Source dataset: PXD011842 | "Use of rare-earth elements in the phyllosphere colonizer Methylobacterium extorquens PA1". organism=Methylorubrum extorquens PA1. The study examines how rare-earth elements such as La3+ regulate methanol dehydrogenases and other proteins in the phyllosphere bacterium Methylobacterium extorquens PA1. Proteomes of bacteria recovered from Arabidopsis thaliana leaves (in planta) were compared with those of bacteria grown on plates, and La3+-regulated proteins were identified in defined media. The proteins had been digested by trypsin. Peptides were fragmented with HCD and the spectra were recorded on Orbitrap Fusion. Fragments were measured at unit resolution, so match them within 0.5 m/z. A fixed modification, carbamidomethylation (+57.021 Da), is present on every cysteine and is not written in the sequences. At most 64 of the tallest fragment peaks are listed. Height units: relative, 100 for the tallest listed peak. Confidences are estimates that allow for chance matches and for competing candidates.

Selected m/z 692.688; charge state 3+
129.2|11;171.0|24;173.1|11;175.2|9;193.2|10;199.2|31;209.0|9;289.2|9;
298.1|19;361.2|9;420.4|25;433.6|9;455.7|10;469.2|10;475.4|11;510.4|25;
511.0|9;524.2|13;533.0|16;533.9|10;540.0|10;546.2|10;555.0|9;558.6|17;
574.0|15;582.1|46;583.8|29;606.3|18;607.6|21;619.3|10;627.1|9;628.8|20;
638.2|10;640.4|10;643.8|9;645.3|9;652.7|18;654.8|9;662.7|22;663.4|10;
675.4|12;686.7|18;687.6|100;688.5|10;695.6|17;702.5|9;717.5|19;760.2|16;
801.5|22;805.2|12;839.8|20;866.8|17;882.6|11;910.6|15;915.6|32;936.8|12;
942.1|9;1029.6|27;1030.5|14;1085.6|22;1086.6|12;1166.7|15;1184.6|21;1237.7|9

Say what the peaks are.
175.2: y1, 558.6: y5, 687.6: y6, 1166.7: y10, 1237.7: y11, 361.2: b3, 475.4: b4, 702.5: b6, 839.8: b7, 910.6: b8, 582.1: b10++, 695.6: b12++, 760.2: b13++, 866.8: b15++, 801.5: y7 or y14++, 1029.6: y9 or b9-H2O, 688.5: y6 isotope

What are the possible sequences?
RGFNNIHAHDLNEVNLGR (firm)

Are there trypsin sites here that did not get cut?
Total missed: 1 (after R1).

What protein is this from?
Large ribosomal subunit protein uL15 (rplO, A9W4S1), residues 63 to 80.

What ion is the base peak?
The peak at m/z 687.6 belongs to y6, i.e. the last 6 residues (EVNLGR), charge 1+.